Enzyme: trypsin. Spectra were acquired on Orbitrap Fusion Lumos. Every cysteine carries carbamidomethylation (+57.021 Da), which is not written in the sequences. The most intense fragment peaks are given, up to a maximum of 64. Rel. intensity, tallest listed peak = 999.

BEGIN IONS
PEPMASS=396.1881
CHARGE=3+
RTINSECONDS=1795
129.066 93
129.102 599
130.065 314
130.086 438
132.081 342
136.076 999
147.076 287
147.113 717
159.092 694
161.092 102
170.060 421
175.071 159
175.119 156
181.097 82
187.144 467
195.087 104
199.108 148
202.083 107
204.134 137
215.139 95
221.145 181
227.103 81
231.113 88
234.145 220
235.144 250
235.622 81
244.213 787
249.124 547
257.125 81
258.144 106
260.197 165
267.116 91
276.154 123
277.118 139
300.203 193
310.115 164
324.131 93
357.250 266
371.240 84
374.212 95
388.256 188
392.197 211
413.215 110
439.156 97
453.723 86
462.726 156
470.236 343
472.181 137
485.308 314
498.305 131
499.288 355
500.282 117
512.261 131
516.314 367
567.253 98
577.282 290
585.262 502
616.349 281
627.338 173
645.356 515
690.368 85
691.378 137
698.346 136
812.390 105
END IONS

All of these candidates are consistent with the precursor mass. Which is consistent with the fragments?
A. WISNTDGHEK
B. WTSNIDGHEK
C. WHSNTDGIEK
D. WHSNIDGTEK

The answer is B, WTSNIDGHEK. Matches among the b and y ions: 6 for A, 8 for B, 2 for C and 2 for D.

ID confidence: 99%
Peak identities: 129.102 -> y1-H2O; 130.086 -> y1-NH3; 147.113 -> y1; 159.092 -> immonium W; 235.622 -> y4²⁺; 258.144 -> y2-H2O; 276.154 -> y2; 310.115 -> DGH internal; 324.131 -> GHE internal; 413.215 -> y3; 439.156 -> DGHE internal; 470.236 -> y4; 472.181 -> b4-NH3; 567.253 -> y5-H2O; 585.262 -> y5; 698.346 -> y6; 812.390 -> y7